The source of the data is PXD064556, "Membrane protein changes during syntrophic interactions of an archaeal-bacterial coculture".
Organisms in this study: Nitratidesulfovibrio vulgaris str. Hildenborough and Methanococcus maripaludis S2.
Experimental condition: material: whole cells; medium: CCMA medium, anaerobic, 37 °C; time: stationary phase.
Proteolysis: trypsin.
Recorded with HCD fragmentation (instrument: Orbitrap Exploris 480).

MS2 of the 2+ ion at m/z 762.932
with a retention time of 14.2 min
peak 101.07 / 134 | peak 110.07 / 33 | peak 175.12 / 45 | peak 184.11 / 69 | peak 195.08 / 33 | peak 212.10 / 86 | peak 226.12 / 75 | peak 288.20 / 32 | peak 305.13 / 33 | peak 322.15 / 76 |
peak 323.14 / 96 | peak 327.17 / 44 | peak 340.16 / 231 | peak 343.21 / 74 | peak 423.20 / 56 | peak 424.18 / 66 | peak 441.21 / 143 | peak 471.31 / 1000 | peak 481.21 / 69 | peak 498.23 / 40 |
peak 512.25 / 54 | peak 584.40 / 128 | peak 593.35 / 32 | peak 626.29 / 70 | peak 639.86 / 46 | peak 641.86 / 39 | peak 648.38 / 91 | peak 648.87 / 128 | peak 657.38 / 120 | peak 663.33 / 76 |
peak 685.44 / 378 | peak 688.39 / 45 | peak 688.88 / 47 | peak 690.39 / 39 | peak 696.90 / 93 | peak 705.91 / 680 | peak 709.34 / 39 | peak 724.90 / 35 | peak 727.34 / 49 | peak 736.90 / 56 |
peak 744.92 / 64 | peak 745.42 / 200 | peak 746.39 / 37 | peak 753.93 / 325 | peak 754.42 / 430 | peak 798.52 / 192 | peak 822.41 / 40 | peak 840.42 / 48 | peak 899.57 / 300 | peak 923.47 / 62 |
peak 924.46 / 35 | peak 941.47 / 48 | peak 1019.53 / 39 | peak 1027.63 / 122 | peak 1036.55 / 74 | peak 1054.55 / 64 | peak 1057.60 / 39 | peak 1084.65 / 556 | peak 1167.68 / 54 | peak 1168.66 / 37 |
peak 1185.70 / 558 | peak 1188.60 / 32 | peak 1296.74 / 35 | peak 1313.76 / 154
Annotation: y4 = 471.31, y13++ = 705.91, y11 = 1185.70, y10 = 1084.65, precursor-NH3++ = 754.42, y6 = 685.44, precursor-H2O++ = 753.93, y8 = 899.57, b3 = 340.16, y7 = 798.52, y12 = 1313.76, b4 = 441.21, imm Q = 101.07, y12-NH3++ = 648.87, y9 = 1027.63, y12++ = 657.38, b3-NH3 = 323.14, y13-H2O++ = 696.90, y12-H2O++ = 648.38, b2 = 212.10, b3-H2O = 322.15, internal PQ = 226.12, b10-H2O = 1036.55, b6 = 626.29, b5-NH3 = 481.21, a2 = 184.11, b4-NH3 = 424.18, b10 = 1054.55, b9-H2O = 923.47, b4-H2O = 423.20, y11-H2O = 1167.68, internal PQTGQ = 512.25, b7 = 727.34, b8 = 840.42, b9 = 941.47, internal PQT = 327.17, b8-H2O = 822.41, b5 = 498.23, b7-H2O = 709.34, y12-NH3 = 1296.74, b2-NH3 = 195.08, y11++ = 593.35
Plausible peptides:
* NPQTGQTITIPARK - very strong
Formula: C65H113N21O21 | Calculated monoisotopic mass: 1523.8420 Da | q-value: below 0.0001 | Protein match: DNA-binding protein HU (hup-4, Q725K7) | Location: 66-79 | Taxon: Nitratidesulfovibrio vulgaris | Measured neutral mass: 1523.849 Da | Residues the ladder does not order: P11-K14